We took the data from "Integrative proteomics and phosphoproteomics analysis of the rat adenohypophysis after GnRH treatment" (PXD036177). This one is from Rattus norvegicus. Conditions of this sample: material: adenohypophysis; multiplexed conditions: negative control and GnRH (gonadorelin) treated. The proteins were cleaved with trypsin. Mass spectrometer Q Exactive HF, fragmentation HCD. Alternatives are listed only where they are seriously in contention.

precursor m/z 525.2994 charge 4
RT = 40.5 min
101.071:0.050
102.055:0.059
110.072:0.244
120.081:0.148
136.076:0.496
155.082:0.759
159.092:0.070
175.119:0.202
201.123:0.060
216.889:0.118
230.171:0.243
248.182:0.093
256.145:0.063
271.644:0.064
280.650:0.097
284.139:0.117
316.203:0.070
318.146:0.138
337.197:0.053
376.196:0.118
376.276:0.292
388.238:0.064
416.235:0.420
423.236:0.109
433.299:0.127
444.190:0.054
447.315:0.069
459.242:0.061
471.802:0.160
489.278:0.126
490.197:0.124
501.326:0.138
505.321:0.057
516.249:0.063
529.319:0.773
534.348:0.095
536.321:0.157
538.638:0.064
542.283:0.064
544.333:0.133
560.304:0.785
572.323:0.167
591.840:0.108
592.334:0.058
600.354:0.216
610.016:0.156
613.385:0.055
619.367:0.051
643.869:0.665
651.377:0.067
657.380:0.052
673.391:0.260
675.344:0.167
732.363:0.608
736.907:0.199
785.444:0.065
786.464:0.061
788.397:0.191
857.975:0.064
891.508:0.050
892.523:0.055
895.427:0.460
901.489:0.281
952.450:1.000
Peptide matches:
1. (tmt)-GEIPWSQELRPEAK(tmt) 0.99
Mods: a TMT 6/10/11-plex tag on the N-terminus and a TMT 6/10/11-plex tag on K14
Molecular formula: C89[13C]8H154N22[15N]2O27
Calculated monoisotopic mass: 2097.1624 Da
Explained intensity: 31%
Bonds covered: 9 of 13
Protein: 3-phosphoinositide-dependent protein kinase 1 (Pdpk1, O55173)
Species: Rattus norvegicus
Residues the ladder does not order: G1-E2, L9-E12
Peak identities:
101.07  imm. Q
102.06  imm. E
159.09  imm. W
230.17  whole tag
376.28  y1
388.24  a2
416.24  b2
447.32  y2
471.80  y6++
501.33  a3
529.32  b3
536.32  y7++
591.84  y8-NH3++
600.35  y8++
643.87  y9++
736.91  y10++
785.44  y11++